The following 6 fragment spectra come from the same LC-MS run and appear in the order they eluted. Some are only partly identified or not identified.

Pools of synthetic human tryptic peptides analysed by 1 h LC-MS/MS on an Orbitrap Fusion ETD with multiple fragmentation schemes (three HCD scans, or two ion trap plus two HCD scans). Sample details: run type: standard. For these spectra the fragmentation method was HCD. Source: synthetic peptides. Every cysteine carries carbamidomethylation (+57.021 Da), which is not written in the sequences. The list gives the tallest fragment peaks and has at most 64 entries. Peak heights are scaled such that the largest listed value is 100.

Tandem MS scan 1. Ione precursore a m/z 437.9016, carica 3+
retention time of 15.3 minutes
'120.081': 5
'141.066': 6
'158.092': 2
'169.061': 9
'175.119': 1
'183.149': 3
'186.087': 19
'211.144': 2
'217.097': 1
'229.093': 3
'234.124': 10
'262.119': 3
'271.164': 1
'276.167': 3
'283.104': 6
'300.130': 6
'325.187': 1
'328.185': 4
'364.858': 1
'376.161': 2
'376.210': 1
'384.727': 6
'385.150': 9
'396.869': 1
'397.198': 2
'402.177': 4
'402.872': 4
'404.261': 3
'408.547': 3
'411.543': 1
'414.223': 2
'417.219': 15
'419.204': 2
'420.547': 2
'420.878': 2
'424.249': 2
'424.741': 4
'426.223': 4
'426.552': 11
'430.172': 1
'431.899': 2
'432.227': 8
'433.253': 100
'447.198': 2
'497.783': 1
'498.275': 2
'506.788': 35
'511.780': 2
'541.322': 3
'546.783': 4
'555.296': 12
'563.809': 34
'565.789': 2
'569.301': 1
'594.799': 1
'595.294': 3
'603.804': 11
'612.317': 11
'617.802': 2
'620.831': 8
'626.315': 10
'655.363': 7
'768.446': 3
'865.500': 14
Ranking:
  ANNFPINHKTR (prob. 0.99)
PTMs: none | Precursor mass error: -1.1 ppm | Share of listed intensity explained: 77% | Bond coverage: 10 of 10 | Residues the ladder does not order: none
Marked peaks: y7^2+ (433.253); y8^2+ (506.788); y9^2+ (563.809); b2 (186.087); y7 (865.500); y9-NH3^2+ (555.296); y10-NH3^2+ (612.317); internal-NF-CO (234.124); b2-NH3 (169.061); y10^2+ (620.831); prec-NH3^3+ (432.227); y5 (655.363); y6^2+ (384.727); b3-NH3 (283.104); b3 (300.130); immonium F (120.081); y7-NH3^2+ (424.741); y5^2+ (328.185); y4 (541.322); y6 (768.446); internal-NN (229.093); internal-NF (262.119); y3 (404.261); internal-PI-CO (183.149); y2 (276.167); a4 (419.204); a2 (158.092); y10^3+ (414.223); y8-NH3^2+ (498.275); internal-PI (211.144); y7-H2O^2+ (424.249); prec-H2O^3+ (431.899); b4 (447.198); internal-NNF (376.161); y4^2+ (271.164); y8-H2O^2+ (497.783); y1 (175.119); internal-PIN (325.187); y6-NH3^2+ (376.210); b4-NH3 (430.172)

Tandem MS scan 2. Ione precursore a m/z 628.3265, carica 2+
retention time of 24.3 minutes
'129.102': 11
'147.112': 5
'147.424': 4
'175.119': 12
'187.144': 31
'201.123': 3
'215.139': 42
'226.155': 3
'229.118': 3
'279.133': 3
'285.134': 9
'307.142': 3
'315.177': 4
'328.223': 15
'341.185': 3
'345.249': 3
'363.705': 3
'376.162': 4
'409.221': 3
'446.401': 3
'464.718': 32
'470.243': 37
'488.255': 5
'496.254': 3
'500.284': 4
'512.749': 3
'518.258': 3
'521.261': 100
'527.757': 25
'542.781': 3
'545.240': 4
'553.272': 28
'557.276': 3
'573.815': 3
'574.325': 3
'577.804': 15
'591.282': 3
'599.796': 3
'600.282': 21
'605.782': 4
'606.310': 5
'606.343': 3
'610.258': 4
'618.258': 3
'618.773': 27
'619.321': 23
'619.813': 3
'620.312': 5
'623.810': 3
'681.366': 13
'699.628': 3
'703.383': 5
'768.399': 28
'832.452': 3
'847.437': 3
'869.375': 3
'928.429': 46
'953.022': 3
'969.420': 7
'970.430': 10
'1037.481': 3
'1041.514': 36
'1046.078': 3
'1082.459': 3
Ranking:
  TLLCSKGSSFR (prob. 0.99)
PTMs: only the fixed ones | Precursor mass error: -0.5 ppm | Share of listed intensity explained: 69% | Bond coverage: 9 of 10 | Residues the ladder does not order: S9-F10
Marked peaks: y9^2+ (521.261); y8 (928.429); b2 (215.139); b4-H2O (470.243); y9 (1041.514); y8^2+ (464.718); a2 (187.144); y5 (553.272); y7 (768.399); prec-H2O^2+ (619.321); b3 (328.223); y10^2+ (577.804); y6 (681.366); y1 (175.119); b6 (703.383); b4 (488.255); internal-CSK (376.162); prec-NH3^2+ (619.813); y3 (409.221); y4 (496.254); b8 (847.437); y9-NH3^2+ (512.749); b5-H2O (557.276); y6^2+ (341.185)

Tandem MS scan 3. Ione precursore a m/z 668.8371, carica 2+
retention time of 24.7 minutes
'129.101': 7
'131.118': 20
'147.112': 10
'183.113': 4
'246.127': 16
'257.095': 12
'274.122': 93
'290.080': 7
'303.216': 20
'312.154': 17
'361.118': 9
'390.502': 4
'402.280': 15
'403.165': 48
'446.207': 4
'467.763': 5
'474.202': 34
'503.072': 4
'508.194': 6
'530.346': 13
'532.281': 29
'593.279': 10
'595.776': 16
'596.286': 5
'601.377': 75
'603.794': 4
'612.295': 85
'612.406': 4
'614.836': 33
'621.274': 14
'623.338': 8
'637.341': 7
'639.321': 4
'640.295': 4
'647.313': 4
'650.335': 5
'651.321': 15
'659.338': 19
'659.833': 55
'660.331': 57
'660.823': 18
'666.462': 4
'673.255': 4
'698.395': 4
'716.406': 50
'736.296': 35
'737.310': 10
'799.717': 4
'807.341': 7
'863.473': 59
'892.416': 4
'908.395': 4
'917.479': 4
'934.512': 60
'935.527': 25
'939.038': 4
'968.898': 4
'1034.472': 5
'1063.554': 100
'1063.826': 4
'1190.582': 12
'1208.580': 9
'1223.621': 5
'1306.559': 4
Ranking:
  LCEAFDAQVRK (prob. 0.99)
PTMs: only the fixed ones | Precursor mass error: -0.7 ppm | Share of listed intensity explained: 75% | Bond coverage: 10 of 10 | Residues the ladder does not order: none
Marked peaks: y9 (1063.554); b2 (274.122); y10^2+ (612.295); y5 (601.377); y8 (934.512); y7 (863.473); prec-NH3^2+ (660.331); prec-H2O^2+ (659.833); y6 (716.406); b3 (403.165); b6 (736.296); b4 (474.202); y9^2+ (532.281); y2 (303.216); a2 (246.127); y3 (402.280); b5 (621.274); y4 (530.346); y1 (147.112); a5 (593.279); internal-CEA (361.118); y1-H2O (129.101); internal-CE (290.080); b7 (807.341); y8^2+ (467.763); b9 (1034.472); a4 (446.207); y8-NH3 (917.479); y6-H2O (698.395)

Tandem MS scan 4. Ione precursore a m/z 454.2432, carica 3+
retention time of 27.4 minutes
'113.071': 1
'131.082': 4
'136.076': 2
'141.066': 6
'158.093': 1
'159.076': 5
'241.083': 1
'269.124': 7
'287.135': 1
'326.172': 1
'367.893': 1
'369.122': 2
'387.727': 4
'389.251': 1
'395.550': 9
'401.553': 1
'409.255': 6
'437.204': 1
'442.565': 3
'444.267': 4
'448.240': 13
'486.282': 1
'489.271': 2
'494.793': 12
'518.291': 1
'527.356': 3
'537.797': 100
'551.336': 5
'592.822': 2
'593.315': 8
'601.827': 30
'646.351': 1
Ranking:
  GTQPCPRIYLR (prob. 0.90)
PTMs: only the fixed ones | Precursor mass error: -0.3 ppm | Share of listed intensity explained: 77% | Bond coverage: 4 of 10 | Residues the ladder does not order: G1-T2, P6-R11
Marked peaks: y8^2+ (537.797); y9^2+ (601.827); prec-H2O^3+ (448.240); y9-NH3^2+ (593.315); b3-H2O (269.124); y6^2+ (409.255); b2-H2O (141.066); b2 (159.076); a2 (131.082); y7^2+ (489.271); immonium Y (136.076); b3 (287.135); y1-NH3 (158.093); y9^3+ (401.553)

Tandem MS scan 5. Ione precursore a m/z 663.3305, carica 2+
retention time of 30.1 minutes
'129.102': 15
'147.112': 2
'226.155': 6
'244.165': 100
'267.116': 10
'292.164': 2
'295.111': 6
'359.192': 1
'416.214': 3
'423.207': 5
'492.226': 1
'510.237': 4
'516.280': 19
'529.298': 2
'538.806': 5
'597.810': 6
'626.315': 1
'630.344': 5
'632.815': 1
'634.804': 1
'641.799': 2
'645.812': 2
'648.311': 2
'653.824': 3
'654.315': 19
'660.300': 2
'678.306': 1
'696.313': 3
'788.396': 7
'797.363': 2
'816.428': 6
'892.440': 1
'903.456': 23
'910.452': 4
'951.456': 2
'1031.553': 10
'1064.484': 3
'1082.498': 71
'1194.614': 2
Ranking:
  MYKSWTLGDPK (prob. 0.99)
PTMs: none | Precursor mass error: -1.6 ppm | Share of listed intensity explained: 87% | Bond coverage: 10 of 10 | Residues the ladder does not order: none
Marked peaks: y2 (244.165); b9 (1082.498); y8 (903.456); y9^2+ (516.280); y1-H2O (129.102); a2 (267.116); y9 (1031.553); b2 (295.111); y2-H2O (226.155); y7 (816.428); y10^2+ (597.810); y6 (630.344); b3 (423.207); b4 (510.237); b7 (910.452); y4 (416.214); b9-H2O (1064.484); b5 (696.313); y10 (1194.614); internal-YK (292.164); y5 (529.298); b6 (797.363); y1 (147.112); b5-H2O (678.306); b4-H2O (492.226); y3 (359.192); b7-H2O (892.440)

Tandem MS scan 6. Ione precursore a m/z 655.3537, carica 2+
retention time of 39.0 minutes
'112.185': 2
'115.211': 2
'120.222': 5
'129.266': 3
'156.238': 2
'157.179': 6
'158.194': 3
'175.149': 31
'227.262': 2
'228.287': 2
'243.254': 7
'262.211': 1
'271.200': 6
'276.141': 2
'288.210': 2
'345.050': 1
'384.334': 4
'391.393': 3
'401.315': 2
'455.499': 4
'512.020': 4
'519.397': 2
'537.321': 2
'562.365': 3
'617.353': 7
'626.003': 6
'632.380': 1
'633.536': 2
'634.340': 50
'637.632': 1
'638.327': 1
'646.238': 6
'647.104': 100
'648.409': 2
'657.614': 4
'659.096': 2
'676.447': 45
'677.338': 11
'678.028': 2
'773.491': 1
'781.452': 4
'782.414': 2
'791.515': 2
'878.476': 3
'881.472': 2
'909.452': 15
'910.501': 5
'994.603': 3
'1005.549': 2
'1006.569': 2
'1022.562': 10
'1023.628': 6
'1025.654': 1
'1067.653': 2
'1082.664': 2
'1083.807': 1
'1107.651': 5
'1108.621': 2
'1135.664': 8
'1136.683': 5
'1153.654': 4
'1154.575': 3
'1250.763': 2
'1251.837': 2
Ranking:
  RAGFSDFQLIR (prob. 0.60)
Marked peaks: y7 (878.476)